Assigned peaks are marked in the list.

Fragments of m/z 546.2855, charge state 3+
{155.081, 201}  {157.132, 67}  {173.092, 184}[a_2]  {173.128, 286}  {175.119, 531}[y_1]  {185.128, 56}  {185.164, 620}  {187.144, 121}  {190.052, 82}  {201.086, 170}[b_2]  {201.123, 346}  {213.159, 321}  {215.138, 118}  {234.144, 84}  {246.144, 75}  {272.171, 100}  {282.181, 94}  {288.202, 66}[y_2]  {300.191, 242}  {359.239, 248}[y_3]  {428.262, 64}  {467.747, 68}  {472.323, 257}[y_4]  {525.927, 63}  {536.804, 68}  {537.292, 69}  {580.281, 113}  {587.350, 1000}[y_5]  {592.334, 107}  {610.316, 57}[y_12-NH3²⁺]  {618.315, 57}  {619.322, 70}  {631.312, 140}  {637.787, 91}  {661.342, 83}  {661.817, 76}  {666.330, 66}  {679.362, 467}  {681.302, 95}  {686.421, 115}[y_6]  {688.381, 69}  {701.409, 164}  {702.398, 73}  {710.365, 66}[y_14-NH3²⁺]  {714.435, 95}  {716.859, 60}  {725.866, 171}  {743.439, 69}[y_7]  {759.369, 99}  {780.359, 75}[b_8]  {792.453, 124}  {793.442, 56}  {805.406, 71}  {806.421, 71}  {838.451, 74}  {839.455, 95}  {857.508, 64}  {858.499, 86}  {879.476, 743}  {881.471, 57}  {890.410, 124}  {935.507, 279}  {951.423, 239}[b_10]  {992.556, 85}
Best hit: AELSHGANNGVDIAIR
Estimated confidence: confident
Modified residues: none; Molecular formula: C68H113N23O24; Mass error: +1.1 ppm; Cleavages seen: 9 of 15; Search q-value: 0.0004

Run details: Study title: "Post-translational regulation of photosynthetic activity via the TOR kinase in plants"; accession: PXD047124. In terms of species, the sample is from Nicotiana benthamiana. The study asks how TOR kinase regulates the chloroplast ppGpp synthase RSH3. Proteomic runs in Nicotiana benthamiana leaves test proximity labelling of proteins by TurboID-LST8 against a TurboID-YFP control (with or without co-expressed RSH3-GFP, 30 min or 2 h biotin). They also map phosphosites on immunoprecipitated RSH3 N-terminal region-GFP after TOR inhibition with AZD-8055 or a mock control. Sample conditions: material: leaf; treatment: AZD-8055 (TOR inhibitor); dose: 10 µM. For digestion, trypsin was used. Fragmentation by HCD; spectra measured on Q Exactive.